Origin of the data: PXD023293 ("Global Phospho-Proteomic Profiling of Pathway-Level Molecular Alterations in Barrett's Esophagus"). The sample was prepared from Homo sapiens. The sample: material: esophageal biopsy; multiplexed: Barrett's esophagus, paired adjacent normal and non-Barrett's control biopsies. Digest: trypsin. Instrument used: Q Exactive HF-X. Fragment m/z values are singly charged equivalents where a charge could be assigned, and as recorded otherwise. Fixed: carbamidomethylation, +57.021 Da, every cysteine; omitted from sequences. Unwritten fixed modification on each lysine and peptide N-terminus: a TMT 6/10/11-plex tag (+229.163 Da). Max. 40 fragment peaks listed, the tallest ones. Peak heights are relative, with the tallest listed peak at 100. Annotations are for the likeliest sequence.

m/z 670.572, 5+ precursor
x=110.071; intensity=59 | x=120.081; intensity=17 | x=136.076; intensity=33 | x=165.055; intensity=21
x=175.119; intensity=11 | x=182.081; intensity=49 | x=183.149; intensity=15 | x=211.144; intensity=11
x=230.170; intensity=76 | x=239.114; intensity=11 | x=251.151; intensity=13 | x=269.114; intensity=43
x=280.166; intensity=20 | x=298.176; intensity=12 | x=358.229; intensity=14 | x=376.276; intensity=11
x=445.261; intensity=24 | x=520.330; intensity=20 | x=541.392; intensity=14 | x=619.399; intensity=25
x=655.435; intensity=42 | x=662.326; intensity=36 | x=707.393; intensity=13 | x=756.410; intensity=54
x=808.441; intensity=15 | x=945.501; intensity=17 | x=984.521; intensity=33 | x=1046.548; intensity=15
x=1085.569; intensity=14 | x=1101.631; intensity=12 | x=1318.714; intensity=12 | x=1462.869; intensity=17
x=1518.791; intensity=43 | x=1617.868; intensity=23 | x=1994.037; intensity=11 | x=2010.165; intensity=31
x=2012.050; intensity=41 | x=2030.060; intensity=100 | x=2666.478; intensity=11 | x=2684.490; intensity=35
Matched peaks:
- y1+, 182.081
- y2+, 269.114
- b1+, 358.229
- b2+, 445.261
- b5+, 756.410
- b7+, 984.521
- b8+, 1085.569
- b14+, 2030.060
- b18+, 2684.490
- b14-H2O+, 2012.050
- b18-H2O+, 2666.478
- internal PL-CO, 183.149
- internal PL, 211.144
- internal TH, 239.114
- internal PSL-H2O, 280.166
- internal PSL, 298.176
- internal PSLK, 655.435
- internal AKYD, 707.393
- immonium H, 110.071
- immonium Y, 136.076
- tag ion, 230.170
Best candidate: QSPVDIDTHTAKYDPSLKPLSVSY
Conf.: 90%
Not ruled out: n/a
Modified residues: only the fixed ones
Explained intensity: 66%
Taxon: Homo sapiens
Neutral mass: 3347.824 Da
Specificity: one end was not made by the enzyme
Residues the ladder does not order: P3-D5, I6-D7, H9-D14, P15-K18, P19-V22